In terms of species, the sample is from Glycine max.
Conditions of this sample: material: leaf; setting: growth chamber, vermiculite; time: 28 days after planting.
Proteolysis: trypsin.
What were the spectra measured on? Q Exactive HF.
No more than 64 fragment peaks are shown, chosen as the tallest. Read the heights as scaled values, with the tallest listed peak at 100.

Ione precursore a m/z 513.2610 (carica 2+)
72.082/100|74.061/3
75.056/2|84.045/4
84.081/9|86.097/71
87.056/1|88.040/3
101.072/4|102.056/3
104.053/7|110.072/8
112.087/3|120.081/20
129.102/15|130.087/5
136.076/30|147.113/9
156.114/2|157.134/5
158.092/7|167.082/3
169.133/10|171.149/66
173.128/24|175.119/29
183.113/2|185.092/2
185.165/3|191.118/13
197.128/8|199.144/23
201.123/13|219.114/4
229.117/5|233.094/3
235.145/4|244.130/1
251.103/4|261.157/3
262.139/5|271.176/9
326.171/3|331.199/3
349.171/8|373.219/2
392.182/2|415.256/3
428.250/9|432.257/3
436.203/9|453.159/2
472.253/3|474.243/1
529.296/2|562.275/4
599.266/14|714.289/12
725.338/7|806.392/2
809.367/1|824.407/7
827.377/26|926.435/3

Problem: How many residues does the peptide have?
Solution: 9 amino acid residues.

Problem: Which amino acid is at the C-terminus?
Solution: Lysine (K).

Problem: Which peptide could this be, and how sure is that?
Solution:
1. VVLDYSSDK (99%)

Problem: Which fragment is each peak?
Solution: 72.082 is Imm-V; 84.081 is Imm-K-NH3; 86.097 is Imm-L/I; 88.040 is Imm-D; 129.102 is y(1)-H2O; 130.087 is y(1)-NH3; 136.076 is Imm-Y; 147.113 is y(1); 171.149 is a(2); 199.144 is b(2); 201.123 is LD-CO internal; 229.117 is LD internal; 244.130 is y(2)-H2O; 251.103 is YS internal; 262.139 is y(2); 349.171 is y(3); 392.182 is LDY internal; 436.203 is y(4); 453.159 is DYSS internal; 599.266 is y(5); 714.289 is y(6); 809.367 is y(7)-H2O; 827.377 is y(7)

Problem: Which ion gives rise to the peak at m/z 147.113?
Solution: mz=147.113; ion=y(1); description=the last residue (K), charge 1+

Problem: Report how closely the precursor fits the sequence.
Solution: The error is -0.2 ppm, given a calculated m/z of 513.2611.

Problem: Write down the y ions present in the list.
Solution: y1, y2, y3, y4, y5, y6 and y7.

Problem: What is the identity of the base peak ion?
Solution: Assignment for m/z 72.082: Imm-V, i.e. the immonium ion of valine.